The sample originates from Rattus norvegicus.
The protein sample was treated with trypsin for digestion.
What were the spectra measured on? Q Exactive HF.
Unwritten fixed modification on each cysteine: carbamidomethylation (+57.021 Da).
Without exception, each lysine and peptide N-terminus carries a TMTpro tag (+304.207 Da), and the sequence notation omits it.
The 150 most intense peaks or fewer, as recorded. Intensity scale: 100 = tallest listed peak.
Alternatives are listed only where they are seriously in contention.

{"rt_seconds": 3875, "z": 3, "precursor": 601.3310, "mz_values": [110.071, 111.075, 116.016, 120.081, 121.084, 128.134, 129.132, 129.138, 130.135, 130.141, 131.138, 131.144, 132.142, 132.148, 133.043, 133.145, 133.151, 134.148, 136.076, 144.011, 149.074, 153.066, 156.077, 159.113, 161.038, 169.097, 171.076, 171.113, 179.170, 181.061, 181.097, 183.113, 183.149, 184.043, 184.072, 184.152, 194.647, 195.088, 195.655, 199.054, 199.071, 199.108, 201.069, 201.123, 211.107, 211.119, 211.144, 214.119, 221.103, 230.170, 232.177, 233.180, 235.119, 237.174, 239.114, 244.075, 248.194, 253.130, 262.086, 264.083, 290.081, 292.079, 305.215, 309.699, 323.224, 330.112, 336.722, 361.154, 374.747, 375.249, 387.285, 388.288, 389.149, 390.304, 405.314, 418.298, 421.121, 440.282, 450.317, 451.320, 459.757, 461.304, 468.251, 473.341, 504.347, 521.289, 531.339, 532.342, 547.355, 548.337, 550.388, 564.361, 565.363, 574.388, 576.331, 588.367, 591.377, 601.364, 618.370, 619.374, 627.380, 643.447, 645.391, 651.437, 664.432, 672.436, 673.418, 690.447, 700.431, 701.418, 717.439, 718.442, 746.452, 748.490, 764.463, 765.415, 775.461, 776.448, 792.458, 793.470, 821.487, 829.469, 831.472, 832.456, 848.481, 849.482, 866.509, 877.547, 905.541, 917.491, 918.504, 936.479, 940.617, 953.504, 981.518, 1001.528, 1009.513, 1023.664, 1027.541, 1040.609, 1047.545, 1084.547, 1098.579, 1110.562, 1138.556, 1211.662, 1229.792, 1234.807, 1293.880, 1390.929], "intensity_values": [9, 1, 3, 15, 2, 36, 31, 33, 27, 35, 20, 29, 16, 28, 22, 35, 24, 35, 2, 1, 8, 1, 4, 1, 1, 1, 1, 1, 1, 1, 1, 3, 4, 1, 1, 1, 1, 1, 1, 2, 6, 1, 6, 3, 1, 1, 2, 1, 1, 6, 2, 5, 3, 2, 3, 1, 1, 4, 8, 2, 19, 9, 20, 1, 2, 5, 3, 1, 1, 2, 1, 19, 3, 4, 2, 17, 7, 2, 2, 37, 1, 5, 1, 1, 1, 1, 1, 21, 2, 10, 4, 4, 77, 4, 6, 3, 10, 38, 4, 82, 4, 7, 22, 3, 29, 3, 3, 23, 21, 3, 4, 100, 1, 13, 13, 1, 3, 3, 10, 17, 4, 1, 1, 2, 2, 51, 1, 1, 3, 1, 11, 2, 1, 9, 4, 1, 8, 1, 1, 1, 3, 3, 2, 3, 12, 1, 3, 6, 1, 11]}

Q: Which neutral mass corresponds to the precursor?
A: Neutral mass = 3 × (m/z − 1.00728) = 1800.971 Da.

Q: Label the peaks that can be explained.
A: 128.134 (tag reporter), 129.132 (tag reporter), 129.138 (tag reporter), 130.135 (tag reporter), 130.141 (tag reporter), 131.138 (tag reporter), 131.144 (tag reporter), 132.142 (tag reporter), 132.148 (tag reporter), 133.043 (imm. C(cam)), 133.145 (tag reporter), 133.151 (tag reporter), 134.148 (tag reporter), 214.119 (internal-VN), 262.086 (internal-CE-CO), 264.083 (internal-MC-CO), 290.081 (internal-CE), 292.079 (internal-MC), 305.215 (whole tag), 389.149 (internal-CEV), 390.304 (a1), 418.298 (b1), 421.121 (internal-MCE), 451.320 (y1), 468.251 (y5-H2O++), 504.347 (a2), 532.342 (b2), 547.355 (y2-H2O), 548.337 (y2-NH3), 565.363 (y2), 591.377 (a3), 619.374 (b3), 664.432 (y3), 690.447 (a4), 700.431 (b4-H2O), 701.418 (b4-NH3), 718.442 (b4), 775.461 (y4-H2O), 776.448 (y4-NH3), 793.470 (y4), 821.487 (a5), 831.472 (b5-H2O), 832.456 (b5-NH3), 849.482 (b5), 936.479 (y5-NH3), 953.504 (y5), 981.518 (a6), 1009.513 (b6), 1084.547 (y6), 1110.562 (a7), 1138.556 (b7)

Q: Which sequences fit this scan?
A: INSVMCEVNK, probability 99%

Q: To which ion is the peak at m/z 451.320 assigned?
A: The ion at m/z 451.320 is y1, corresponding to the last residue (K), charge 1+.

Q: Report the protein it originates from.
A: BAG family molecular chaperone regulator 5 (Bag5, Q5QJC9), residues 186 to 195.

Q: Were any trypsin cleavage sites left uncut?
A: It has none.